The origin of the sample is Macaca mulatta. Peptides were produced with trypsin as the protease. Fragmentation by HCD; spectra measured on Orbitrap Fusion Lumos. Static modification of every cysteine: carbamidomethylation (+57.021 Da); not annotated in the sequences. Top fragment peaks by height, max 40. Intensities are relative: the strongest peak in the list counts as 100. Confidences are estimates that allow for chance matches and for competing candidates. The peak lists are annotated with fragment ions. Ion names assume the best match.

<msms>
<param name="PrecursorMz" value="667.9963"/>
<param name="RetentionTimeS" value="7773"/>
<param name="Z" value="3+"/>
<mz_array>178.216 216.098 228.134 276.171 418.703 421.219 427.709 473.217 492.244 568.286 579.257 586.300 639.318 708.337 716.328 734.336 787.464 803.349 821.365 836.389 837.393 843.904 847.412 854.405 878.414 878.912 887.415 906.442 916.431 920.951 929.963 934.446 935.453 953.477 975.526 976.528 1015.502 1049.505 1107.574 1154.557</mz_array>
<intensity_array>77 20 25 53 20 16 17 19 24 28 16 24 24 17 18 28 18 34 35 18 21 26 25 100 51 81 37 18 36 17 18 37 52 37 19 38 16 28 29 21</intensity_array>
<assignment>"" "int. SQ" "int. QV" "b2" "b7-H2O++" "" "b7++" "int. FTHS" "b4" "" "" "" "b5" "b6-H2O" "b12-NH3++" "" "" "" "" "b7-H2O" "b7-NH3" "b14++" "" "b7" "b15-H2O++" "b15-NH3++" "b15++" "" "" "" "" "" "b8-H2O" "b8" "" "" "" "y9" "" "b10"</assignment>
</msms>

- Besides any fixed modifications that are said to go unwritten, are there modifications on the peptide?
  No, nothing to report.

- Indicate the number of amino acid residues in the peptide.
  17 amino acid residues.

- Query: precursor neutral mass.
  Computed: 2000.967 Da. Method: (m/z − 1.00728) × 3.

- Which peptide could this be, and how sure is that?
  FKSEFSQVSNFFTHSLP
Confidence: 99%

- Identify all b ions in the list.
  b2, b4, b5, b7, b8, b10, b14 and b15.

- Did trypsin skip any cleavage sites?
  Missed cleavage count: 1; located after K2.

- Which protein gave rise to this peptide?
  Histidine-rich glycoprotein (EGK_11809, G7MJ28), residues 503 to 519.